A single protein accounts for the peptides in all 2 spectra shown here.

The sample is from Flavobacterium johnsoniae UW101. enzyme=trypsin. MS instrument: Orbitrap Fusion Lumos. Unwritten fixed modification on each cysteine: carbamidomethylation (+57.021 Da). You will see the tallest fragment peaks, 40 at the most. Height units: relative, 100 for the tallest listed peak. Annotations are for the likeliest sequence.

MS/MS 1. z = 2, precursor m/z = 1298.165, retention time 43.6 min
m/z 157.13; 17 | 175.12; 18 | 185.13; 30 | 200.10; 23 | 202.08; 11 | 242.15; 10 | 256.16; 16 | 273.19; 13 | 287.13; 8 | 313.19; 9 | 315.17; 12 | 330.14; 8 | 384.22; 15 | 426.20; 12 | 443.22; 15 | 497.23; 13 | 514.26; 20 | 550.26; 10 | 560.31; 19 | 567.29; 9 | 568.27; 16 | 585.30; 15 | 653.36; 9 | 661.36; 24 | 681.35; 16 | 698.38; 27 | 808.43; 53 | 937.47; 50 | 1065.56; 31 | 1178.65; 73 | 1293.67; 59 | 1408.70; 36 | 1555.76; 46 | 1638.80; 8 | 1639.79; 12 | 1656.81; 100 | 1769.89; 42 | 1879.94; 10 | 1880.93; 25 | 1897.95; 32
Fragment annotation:
ion	m/z
y1 +R	175.12
y5	560.31
y6 +T	661.36
y7 +F	808.43
y8 +E	937.47
y9 +K	1065.56
y10 +L	1178.65
y11 +D	1293.67
y12 +D	1408.70
y13 +F	1555.76
y14 +T	1656.81
y15 +I	1769.89
y16 +Q	1897.95
b2 +AL	185.13
b3 +A	256.16
b4 +Q	384.22
b6 +SN	585.30
b7 +I	698.38
y14-H2O	1638.80
y14-NH3	1639.79
y16-H2O	1879.94
y16-NH3	1880.93
b6-H2O	567.29
b6-NH3	568.27
b7-NH3	681.35
a2	157.13
int. AQ	200.10
int. SN	202.08
int. IQ	242.15
int. AQS	287.13
int. LAQ	313.19
int. SNI	315.17
int. QSN	330.14
int. QSNI	443.22
Possible peptides:
- ALAQSNIQITFDDLKEFTSNAIR - near certain

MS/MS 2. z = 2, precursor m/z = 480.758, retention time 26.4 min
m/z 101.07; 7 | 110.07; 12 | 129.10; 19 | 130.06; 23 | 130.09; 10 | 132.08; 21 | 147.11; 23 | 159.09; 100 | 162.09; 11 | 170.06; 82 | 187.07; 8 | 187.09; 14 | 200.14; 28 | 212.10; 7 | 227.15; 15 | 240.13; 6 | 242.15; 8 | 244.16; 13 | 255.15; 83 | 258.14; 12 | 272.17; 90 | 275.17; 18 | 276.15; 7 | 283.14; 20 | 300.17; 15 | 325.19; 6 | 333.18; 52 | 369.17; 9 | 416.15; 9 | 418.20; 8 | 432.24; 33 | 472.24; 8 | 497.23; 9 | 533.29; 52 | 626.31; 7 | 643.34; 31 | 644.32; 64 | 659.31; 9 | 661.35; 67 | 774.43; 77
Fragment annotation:
ion	m/z
y1 +K	147.11
y2 +E	276.15
y3 +G	333.18
y4 +V	432.24
y5 +T	533.29
y6 +Q	661.35
y7 +L	774.43
b2 +WL	300.17
y1-H2O	129.10
y1-NH3	130.09
y2-H2O	258.14
y6-H2O	643.34
y6-NH3	644.32
a2	272.17
p-NH3²⁺	472.24
int. GE	187.07
int. LQ	242.15
Q immonium	101.07
W immonium	159.09
Possible peptides:
- WLQTVGEK - near certain

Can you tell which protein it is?
Trigger factor, N-terminal domain protein (Fjoh_1701, A5FJ86).

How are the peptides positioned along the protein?
WLQTVGEK (315-322), ALAQSNIQITFDDLKEFTSNAIR (349-371).

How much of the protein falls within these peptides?
31 of 440 amino acid residues (7%).